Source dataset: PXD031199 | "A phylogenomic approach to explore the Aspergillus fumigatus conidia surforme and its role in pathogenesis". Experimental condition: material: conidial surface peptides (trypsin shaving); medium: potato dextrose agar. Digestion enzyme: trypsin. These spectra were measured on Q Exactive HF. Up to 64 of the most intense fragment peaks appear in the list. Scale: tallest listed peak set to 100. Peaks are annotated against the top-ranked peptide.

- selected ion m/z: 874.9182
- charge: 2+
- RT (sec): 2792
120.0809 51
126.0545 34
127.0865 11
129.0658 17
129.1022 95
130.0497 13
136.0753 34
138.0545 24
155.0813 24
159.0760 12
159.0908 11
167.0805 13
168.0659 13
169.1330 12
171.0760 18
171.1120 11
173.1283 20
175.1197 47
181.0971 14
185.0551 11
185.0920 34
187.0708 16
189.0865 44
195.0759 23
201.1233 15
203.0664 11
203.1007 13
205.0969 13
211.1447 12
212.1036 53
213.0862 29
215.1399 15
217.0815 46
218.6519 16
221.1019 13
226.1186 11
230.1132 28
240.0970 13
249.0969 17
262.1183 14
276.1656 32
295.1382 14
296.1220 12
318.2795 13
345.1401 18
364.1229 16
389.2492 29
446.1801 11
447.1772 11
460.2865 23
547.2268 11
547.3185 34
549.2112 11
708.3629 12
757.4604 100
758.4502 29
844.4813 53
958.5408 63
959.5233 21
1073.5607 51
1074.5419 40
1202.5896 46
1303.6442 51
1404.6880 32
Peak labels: 757.46 y7 | 958.54 y9 | 844.48 y8 | 212.10 internal QT-H2O | 1073.56 y10 | 1303.64 y12 | 175.12 y1 | 217.08 b2 | 1202.59 y11 | 189.09 a2 | 185.09 internal SP | 547.32 y5 | 1404.69 y13 | 276.17 y2 | 389.25 y3 | 230.11 internal QT | 460.29 y4 | 173.13 internal LS-CO | 345.14 b3 | 201.12 internal LS | 215.14 internal IT | 167.08 internal SP-H2O | 203.10 internal TT | 211.14 internal PL | 159.08 internal SA | 547.23 b5 | 446.18 b4
Peptide: SEQTTEDNSPLSAITR 99%
Calculated mass: 1747.8224 Da
Error: -0.3 ppm
Matched intensity: 55%
Backbone bonds with an ion: 13 of 15
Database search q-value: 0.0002
Neutral mass: 1747.822 Da
Residues the ladder does not order: S1-E2, P10-L11